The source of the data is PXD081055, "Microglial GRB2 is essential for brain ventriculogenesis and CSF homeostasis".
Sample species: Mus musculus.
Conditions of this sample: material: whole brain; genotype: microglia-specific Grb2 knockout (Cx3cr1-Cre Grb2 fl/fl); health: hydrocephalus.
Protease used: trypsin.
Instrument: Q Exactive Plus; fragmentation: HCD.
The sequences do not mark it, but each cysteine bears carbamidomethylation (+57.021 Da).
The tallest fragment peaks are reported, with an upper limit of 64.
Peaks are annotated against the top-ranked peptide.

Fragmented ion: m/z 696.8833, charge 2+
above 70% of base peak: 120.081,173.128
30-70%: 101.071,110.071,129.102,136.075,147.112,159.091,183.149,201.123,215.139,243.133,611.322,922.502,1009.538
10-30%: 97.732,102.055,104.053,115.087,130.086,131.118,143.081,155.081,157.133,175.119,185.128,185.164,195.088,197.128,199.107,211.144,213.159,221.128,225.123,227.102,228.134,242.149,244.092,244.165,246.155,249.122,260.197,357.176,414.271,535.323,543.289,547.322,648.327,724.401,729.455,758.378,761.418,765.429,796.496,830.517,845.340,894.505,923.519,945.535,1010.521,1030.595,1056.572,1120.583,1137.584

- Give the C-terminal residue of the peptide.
  K, lysine.

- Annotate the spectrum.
  y1 at 147.112, y2 at 260.197, y5 at 611.322, y6 at 724.401, y8 at 894.505, y9 at 1009.538, b2 at 143.081, y1-H2O at 129.102, y1-NH3 at 130.086, y5-CH4SO at 547.322, y8-CH4SO at 830.517, y9-CH4SO at 945.535, b10-CH4SO at 922.502, a2 at 115.087, int. IQD at 357.176, imm(Q) at 101.071, imm(M) at 104.053, imm(F) at 120.081

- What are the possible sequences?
  AAIQDGLLGM[Oxidation]FLK
P(correct): 0.99
Close rivals: none close

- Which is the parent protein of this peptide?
  ER membrane protein complex subunit 1 (Emc1, Q8C7X2), residues 478 to 490.

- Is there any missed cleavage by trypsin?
  There are none.